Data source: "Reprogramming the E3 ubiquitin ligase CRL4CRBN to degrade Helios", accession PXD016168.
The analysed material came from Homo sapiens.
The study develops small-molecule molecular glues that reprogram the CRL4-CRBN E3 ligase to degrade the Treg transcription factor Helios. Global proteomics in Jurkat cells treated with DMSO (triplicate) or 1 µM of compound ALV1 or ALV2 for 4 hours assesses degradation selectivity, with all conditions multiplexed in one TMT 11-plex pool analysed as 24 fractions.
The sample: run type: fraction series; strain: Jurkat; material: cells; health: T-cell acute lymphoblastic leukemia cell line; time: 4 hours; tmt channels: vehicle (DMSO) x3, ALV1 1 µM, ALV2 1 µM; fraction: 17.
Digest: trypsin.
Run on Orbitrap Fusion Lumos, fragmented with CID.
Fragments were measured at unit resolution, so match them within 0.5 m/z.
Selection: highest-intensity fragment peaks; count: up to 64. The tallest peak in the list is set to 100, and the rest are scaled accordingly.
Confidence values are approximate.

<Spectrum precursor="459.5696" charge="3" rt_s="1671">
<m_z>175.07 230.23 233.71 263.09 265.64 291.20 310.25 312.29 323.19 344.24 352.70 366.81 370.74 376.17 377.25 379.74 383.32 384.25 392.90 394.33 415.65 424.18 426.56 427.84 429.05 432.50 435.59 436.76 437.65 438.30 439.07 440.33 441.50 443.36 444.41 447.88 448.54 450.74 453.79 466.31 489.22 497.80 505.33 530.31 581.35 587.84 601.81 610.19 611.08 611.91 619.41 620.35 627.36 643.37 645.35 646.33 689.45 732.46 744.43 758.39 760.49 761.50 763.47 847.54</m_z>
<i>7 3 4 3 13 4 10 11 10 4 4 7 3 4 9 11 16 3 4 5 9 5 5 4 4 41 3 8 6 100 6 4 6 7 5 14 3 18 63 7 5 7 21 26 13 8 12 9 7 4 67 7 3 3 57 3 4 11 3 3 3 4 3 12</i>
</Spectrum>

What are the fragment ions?
ion	m/z
b3	619.41
precursor-H2O+++	453.79
y5	645.35
y4	530.31
b2	505.33
y3	383.32
y4++	265.64
b5	847.54
b8++	601.81
y6++	379.74
y2	312.29
b4	732.46
b3++	310.25
y5++	323.19
b1	377.25
y7++	436.76
b3 isotope	620.35
b4++	366.81
b6++	497.80
y6	758.39
y3 isotope	384.25
y5-H2O	627.36
y5 isotope	646.33

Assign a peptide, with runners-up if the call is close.
[TMT6plex]-FQNLDM[Oxidation]AHR (near certain, 99%)

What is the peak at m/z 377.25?
m/z 377.25 is identified as b1, representing the first residue (F), charge 1+.